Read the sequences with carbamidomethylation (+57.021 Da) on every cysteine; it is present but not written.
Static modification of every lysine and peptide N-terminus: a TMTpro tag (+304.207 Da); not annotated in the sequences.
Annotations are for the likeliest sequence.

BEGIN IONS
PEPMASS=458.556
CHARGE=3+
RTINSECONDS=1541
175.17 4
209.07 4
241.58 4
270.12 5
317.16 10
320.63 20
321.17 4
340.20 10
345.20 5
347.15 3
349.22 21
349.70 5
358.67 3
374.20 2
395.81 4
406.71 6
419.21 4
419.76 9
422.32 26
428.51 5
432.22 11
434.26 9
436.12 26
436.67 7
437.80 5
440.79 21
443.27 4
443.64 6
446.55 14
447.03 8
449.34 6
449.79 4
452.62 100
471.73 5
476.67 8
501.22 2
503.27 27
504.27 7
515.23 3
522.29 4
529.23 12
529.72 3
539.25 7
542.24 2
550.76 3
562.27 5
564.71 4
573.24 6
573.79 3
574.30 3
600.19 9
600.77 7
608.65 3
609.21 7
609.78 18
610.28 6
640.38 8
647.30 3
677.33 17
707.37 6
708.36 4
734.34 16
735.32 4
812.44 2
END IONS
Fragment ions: {"y1 +R": 175.17, "y3 +AA": 317.16, "y4 +D": 432.22, "y5 +A": 503.27, "y6 +H": 640.38, "y6++": 320.63, "b2 +CG": 522.29, "b4 +PD": 734.34, "b5++ +H": 436.12, "b6++ +A": 471.73, "b7++ +D": 529.23, "b9++ +AA": 600.19, "precursor-H2O+++": 452.62, "b4 13C": 735.32}
Possible peptides:
* CGPDHADAAR: 99%
Mods: only the fixed ones
Molecular formula: C49[13C]7H89N17[15N]2O19S
Protein: Sugar phosphate isomerase/epimerase (KY5_6936, A0A291QKF3)
Location: 67-76

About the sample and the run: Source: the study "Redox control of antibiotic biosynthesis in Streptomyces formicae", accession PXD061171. The sample under study is from Streptomyces formicae. Conditions of this sample: material: whole-cell biomass; medium: SFM agar; time: 5 days growth. The sample was digested using trypsin. The spectra come from Orbitrap Eclipse, and fragmentation was by CID. Fragments were measured at unit resolution, so match them within 0.5 m/z.